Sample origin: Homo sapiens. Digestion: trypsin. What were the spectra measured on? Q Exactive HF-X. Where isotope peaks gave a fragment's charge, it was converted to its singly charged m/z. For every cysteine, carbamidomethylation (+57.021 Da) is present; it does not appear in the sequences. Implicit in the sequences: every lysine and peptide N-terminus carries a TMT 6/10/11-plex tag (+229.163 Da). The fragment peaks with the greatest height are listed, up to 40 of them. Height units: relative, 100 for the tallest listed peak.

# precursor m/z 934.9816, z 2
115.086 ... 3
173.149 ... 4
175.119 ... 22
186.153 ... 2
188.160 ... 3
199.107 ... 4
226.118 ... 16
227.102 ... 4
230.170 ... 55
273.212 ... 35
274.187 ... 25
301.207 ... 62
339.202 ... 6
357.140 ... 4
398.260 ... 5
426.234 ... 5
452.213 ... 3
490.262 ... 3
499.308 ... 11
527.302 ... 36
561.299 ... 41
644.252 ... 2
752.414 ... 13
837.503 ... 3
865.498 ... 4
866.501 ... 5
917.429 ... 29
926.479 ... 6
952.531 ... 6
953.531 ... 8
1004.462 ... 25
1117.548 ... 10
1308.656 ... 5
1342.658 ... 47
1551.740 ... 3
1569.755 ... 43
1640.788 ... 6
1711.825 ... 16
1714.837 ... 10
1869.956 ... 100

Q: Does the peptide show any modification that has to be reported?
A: No reportable modification.

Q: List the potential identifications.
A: APEPQLSPGSDASEVR (prob. 99%)

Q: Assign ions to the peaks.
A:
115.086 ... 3 ?
173.149 ... 4 ?
175.119 ... 22 y1
186.153 ... 2 ?
188.160 ... 3 ?
199.107 ... 4 PE-CO internal
226.118 ... 16 PQ internal
227.102 ... 4 PE internal
230.170 ... 55 tag ion
273.212 ... 35 a1
274.187 ... 25 y2
301.207 ... 62 b1
339.202 ... 6 PQL internal
357.140 ... 4 PGSD internal
398.260 ... 5 b2
426.234 ... 5 PQLS internal
452.213 ... 3 PEPQ internal
490.262 ... 3 y4
499.308 ... 11 a3
527.302 ... 36 b3
561.299 ... 41 y5
644.252 ... 2 ?
752.414 ... 13 b5
837.503 ... 3 a6
865.498 ... 4 b6
866.501 ... 5 ?
917.429 ... 29 y9
926.479 ... 6 ?
952.531 ... 6 b7
953.531 ... 8 ?
1004.462 ... 25 y10
1117.548 ... 10 y11
1308.656 ... 5 b11
1342.658 ... 47 y13
1551.740 ... 3 y15-NH3
1569.755 ... 43 ?
1640.788 ... 6 ?
1711.825 ... 16 ?
1714.837 ... 10 ?
1869.956 ... 100 ?